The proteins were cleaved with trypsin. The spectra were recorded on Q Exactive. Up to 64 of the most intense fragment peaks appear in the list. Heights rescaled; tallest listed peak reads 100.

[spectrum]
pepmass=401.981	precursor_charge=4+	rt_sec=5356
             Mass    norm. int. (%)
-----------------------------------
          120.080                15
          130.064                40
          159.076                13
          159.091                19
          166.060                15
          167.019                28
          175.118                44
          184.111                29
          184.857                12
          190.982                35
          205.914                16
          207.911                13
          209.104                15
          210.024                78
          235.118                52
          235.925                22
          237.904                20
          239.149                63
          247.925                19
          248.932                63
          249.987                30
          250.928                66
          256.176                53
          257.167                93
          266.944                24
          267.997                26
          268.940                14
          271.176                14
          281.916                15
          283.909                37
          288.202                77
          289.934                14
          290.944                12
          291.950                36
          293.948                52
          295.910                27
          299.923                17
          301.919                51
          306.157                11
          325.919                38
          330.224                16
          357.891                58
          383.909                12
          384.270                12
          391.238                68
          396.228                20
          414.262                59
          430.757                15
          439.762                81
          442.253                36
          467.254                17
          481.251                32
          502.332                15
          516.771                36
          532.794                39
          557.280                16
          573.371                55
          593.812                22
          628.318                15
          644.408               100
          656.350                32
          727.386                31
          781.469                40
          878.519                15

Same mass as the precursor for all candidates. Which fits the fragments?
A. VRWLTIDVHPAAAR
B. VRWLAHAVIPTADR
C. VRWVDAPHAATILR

VRWVDAPHAATILR, option C.

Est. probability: 99%
Assigned peaks:
  120.080 b2-NH3^2+
  159.091 imm W
  175.118 y1
  209.104 int. HA
  235.118 int. PH
  239.149 b2-NH3
  256.176 b2
  271.176 y2-NH3
  288.202 y2
  306.157 int. APH
  391.238 y7^2+
  414.262 a3
  430.757 y8-H2O^2+
  439.762 y8^2+
  442.253 b3
  481.251 b8^2+
  502.332 y4
  516.771 b9^2+
  532.794 y10^2+
  557.280 int. RWVD
  573.371 y5
  593.812 b11-H2O^2+
  644.408 y6
  656.350 b5
  727.386 b6
  781.469 y7
  878.519 y8